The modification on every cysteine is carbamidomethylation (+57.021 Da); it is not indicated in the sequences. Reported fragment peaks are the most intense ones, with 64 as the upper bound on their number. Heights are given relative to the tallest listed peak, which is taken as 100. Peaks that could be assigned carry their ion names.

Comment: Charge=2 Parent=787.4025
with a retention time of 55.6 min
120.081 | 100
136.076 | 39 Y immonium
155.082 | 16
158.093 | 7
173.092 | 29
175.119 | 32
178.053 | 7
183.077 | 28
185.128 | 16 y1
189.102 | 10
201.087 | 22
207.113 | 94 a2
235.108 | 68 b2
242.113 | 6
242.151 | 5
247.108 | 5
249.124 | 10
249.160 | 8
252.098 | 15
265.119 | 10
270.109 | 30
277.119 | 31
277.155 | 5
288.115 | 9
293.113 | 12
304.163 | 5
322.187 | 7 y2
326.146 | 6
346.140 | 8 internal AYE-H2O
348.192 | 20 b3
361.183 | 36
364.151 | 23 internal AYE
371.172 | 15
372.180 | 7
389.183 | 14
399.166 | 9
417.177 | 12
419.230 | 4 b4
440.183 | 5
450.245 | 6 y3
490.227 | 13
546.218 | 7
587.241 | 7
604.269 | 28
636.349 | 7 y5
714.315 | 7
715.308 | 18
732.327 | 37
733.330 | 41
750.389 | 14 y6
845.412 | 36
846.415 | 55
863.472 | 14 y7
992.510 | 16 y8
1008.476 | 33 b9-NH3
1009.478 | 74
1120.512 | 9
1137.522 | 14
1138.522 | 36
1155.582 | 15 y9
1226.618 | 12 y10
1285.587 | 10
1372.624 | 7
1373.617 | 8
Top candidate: AYIAYELNSVQHR[Label:13C(6)15N(4)], 99%
Formula: C64[13C]6H106N16[15N]4O21
Precursor error: -1.2 ppm
Backbone bonds with an ion: 10 of 12
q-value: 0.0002
Protein: Acetyl-CoA carboxylase 1 (ACACA, Q13085)
Residues: 1157-1169
Measured neutral mass: 1572.790 Da

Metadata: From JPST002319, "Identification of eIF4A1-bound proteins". Sample from Homo sapiens. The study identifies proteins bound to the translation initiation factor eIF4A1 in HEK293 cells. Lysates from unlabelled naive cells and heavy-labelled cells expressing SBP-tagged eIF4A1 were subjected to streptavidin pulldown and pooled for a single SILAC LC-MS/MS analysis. Recorded for this sample: strain: HEK293; material: cells; extract: streptavidin pulldown; silac mix: light naive cells vs heavy SBP-tagged eIF4A1-expressing cells. Proteolytic enzyme: trypsin. MS instrument: Q Exactive.